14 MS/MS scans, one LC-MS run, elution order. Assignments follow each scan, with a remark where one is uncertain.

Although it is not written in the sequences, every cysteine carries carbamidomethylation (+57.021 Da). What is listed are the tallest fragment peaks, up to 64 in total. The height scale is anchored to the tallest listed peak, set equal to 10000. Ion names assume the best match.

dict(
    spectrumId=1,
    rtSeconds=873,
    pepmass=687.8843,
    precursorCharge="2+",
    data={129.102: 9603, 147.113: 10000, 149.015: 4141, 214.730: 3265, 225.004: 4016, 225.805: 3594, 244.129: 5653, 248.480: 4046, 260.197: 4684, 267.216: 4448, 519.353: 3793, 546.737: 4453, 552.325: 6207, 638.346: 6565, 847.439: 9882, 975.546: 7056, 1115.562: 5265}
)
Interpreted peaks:
129.102  a2
147.113  y1
244.129  a3
260.197  y2
552.325  y10 2+
638.346  y12 2+
847.439  y8
975.546  y9
1115.562  b11
Interpretation: VGDKKGQVSSEIK (very likely, 95%)
Mods: none; From protein: Bacterial pre-peptidase domain protein (ANACAC_00641, B0MAR5); Observed mass: 1373.754 Da

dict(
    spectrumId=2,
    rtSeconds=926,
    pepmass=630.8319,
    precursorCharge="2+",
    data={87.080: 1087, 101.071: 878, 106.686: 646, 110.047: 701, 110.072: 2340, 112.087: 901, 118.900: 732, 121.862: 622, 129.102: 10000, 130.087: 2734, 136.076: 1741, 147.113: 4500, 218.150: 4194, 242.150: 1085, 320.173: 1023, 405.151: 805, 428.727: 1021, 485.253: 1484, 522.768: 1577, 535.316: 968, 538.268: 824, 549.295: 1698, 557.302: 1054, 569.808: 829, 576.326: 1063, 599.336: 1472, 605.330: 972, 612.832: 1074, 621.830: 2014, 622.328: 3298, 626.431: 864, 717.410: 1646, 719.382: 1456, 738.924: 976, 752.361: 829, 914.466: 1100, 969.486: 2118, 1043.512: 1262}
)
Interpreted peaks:
110.072  immonium H
129.102  y1-H2O
130.087  y1-NH3
136.076  immonium Y
147.113  y1
218.150  y2
485.253  y9 2+
549.295  y10 2+
621.830  precursor-H2O 2+
622.328  precursor-NH3 2+
717.410  y7
914.466  b8
969.486  y9
1043.512  b9
Interpretation: YKDHGTVLEAK (likely, 80%)
Observed mass: 1259.649 Da

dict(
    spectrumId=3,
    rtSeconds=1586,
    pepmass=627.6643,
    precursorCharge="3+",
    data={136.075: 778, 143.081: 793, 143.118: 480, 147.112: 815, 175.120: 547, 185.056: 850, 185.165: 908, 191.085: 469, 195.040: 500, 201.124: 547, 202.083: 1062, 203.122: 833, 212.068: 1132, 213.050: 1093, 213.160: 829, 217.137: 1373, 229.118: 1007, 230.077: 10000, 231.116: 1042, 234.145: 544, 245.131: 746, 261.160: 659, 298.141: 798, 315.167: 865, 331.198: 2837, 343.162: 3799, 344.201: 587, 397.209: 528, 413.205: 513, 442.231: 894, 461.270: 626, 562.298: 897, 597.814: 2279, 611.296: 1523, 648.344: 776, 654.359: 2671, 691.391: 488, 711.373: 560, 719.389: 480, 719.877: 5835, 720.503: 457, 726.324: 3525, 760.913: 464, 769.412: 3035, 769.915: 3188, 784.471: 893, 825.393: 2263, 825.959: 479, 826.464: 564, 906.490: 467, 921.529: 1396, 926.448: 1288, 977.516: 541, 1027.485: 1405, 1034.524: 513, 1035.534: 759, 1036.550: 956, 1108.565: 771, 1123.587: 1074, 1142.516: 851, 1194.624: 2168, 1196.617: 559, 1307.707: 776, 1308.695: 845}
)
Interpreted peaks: no assignments
Interpretation: not identified
Observed mass: 1879.971 Da
Part of the spectrum fits: LDTTVDYCIR (2+, m/z 628.31): y1 175.120, b2 229.118, y4 611.296, y5 726.324, y6 825.393, y8 1027.485, y9 1142.516

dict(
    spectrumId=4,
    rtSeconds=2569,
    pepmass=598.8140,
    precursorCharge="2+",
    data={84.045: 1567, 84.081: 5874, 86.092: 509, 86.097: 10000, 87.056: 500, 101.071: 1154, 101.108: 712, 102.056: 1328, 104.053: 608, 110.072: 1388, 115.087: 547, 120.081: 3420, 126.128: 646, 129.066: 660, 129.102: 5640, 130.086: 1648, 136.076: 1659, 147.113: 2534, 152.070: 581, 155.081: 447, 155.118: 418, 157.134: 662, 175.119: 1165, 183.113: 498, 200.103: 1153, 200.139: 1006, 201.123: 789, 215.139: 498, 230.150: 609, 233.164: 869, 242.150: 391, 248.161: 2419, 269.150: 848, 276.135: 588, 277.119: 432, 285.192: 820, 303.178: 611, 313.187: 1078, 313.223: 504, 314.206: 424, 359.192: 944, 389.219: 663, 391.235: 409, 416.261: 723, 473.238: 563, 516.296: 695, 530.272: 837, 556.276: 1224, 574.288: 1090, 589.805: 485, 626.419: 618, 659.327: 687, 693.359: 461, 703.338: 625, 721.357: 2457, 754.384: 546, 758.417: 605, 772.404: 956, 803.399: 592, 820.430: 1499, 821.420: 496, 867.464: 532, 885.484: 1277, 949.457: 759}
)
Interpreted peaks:
84.045  immonium E-H2O
84.081  immonium K-NH3
86.097  immonium L/I
101.071  immonium Q
101.108  a1
102.056  immonium E
120.081  immonium F
129.102  y1-H2O
130.086  y1-NH3
147.113  y1
230.150  y2-H2O
248.161  y2
589.805  precursor-H2O 2+
949.457  b8
Interpretation: KQITEDSFTK (long shot, 30%)
Observed mass: 1195.613 Da

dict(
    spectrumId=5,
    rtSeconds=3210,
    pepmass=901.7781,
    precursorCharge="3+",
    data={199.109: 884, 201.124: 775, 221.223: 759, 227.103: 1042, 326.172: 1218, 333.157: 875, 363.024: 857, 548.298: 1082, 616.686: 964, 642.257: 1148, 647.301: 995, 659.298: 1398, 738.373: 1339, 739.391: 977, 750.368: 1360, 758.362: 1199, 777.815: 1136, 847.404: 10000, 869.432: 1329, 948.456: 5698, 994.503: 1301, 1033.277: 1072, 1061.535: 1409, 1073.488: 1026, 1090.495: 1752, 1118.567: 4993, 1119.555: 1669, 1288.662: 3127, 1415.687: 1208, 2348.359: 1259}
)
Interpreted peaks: no assignments
Interpretation: no confident match
Observed mass: 2702.312 Da

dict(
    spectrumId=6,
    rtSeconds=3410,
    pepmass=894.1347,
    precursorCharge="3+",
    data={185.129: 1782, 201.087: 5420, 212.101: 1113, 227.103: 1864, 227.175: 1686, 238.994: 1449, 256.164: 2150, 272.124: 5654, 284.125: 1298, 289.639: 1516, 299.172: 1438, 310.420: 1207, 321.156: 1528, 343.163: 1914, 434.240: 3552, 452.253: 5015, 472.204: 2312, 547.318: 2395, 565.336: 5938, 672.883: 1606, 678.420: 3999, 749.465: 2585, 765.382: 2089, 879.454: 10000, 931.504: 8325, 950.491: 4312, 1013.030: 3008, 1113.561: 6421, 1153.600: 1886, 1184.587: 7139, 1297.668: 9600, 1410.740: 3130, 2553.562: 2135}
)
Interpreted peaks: no assignments
Interpretation: unassigned
Observed mass: 2679.382 Da

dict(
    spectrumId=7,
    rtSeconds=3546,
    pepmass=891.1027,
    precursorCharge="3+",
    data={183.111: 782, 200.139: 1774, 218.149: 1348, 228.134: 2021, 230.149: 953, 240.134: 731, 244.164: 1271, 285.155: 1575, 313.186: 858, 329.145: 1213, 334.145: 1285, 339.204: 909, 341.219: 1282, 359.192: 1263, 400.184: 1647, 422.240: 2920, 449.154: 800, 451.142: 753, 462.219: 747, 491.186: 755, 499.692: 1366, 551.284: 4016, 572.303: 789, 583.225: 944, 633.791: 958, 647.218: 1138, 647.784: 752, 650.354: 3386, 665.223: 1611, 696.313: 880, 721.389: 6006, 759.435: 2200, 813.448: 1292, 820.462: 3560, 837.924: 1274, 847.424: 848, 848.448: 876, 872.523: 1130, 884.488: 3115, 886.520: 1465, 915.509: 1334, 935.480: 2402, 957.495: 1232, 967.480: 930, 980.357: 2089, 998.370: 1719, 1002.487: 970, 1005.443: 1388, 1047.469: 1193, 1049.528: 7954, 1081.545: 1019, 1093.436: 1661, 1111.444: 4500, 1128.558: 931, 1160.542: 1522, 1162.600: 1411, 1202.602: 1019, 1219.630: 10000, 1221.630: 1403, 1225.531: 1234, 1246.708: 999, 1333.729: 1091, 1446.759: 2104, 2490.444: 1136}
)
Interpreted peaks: no assignments
Interpretation: no peptide assigned
Observed mass: 2670.286 Da

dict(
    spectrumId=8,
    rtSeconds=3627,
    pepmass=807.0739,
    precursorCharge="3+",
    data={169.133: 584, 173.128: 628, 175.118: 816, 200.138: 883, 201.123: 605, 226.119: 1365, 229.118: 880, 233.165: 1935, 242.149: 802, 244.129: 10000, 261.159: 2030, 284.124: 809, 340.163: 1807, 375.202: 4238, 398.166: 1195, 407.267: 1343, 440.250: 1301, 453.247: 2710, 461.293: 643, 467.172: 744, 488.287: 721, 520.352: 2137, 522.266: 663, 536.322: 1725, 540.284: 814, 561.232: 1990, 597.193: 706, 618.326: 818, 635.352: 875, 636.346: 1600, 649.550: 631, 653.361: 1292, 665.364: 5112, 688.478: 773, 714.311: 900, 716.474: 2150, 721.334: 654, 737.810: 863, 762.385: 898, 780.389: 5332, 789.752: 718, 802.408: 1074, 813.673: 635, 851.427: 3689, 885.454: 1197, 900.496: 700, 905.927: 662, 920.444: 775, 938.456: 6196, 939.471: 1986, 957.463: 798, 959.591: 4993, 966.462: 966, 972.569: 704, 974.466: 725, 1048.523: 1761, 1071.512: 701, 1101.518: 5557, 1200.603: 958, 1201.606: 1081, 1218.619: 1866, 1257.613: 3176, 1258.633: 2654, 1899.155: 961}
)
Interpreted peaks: no assignments
Interpretation: unknown
Observed mass: 2418.200 Da

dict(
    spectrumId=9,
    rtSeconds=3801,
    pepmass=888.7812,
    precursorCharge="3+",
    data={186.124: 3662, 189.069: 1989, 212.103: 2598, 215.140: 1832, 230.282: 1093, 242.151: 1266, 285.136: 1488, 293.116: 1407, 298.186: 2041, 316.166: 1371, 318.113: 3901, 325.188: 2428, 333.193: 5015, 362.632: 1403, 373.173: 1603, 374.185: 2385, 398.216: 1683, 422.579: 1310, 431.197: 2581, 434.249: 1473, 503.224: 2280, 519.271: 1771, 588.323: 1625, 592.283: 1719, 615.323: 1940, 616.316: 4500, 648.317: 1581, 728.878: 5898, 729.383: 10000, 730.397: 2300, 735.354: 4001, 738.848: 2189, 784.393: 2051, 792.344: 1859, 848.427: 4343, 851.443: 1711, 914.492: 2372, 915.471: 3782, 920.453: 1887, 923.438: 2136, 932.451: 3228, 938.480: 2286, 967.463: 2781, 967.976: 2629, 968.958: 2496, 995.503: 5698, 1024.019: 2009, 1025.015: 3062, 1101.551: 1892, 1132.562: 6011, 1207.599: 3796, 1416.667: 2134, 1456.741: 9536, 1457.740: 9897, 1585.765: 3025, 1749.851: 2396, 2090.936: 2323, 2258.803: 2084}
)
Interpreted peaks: no assignments
Interpretation: unknown
Observed mass: 2663.322 Da

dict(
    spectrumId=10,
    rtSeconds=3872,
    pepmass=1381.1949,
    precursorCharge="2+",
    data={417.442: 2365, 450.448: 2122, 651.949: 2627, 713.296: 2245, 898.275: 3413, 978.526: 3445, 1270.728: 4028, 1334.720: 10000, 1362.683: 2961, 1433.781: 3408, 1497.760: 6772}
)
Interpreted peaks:
978.526  y8
1334.720  y12
1497.760  y13
Interpretation: GASIGSDEFTLSVYPASTPVFM[Oxidation]ELVK (toss-up, 60%)
Observed mass: 2760.375 Da

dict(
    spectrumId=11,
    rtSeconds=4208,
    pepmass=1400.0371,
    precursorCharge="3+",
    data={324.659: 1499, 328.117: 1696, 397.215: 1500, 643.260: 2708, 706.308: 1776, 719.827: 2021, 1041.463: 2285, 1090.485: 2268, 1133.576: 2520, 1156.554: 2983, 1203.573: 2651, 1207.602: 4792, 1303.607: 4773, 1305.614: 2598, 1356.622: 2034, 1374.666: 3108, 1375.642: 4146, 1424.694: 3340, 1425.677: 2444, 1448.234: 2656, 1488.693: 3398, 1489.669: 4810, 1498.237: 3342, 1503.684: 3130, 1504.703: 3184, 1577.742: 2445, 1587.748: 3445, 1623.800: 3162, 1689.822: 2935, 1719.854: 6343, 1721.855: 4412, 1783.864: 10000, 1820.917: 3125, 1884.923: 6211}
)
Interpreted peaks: no assignments
Interpretation: unknown
Observed mass: 4197.089 Da

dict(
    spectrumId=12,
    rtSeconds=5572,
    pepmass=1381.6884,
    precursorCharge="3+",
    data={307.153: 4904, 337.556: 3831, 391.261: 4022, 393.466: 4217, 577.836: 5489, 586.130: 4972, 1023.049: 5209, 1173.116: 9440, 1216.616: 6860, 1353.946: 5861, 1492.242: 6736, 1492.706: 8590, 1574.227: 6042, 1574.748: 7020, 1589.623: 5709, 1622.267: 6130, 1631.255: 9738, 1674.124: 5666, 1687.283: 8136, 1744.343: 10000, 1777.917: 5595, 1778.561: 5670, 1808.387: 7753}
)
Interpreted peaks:
577.836  y11 2+
1173.116  y21 2+
1216.616  y22 2+
1492.242  y26 2+
1622.267  y28-H2O 2+
1631.255  y28 2+
1744.343  y30 2+
Interpretation: SIGGVIEILDYMEQYSPNAWMLNYSNPAAIVAEATRR (toss-up, 60%)
Observed mass: 4142.043 Da

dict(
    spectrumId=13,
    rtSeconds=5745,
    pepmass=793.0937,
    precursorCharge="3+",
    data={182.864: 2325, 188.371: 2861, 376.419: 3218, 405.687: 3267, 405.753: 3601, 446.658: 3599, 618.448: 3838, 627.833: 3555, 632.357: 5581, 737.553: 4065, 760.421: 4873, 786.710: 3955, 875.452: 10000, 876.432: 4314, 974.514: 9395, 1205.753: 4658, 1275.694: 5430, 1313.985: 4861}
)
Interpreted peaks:
632.357  y6
760.421  y8
875.452  y9
974.514  y10
1275.694  y13
Interpretation: QFEDVIKEITSIVDGAISGEVK (toss-up, 60%)
Observed mass: 2376.259 Da

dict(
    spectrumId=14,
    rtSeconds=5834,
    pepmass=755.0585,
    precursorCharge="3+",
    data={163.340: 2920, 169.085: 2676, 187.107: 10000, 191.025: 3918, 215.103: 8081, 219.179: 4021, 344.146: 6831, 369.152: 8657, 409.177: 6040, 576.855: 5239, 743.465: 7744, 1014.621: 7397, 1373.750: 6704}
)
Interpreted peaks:
187.107  a2
215.103  b2
344.146  b3
743.465  y7
1014.621  y10
Interpretation: DVEVGVM[Oxidation]METAAASLIADILAK (long shot, 30%); alternatively DVEVGVMM[Oxidation]ETAAASLIADILAK (long shot, 25%)
The fragments leave the site open.
Observed mass: 2262.154 Da

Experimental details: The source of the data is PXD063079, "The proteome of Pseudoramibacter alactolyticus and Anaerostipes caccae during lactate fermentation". Organisms in this study: Anaerostipes caccae and Pseudoramibacter alactolyticus. The sample: material: cells; time: mid-exponential phase. The protein sample was treated with trypsin for digestion. Which instrument and fragmentation? Q Exactive and HCD.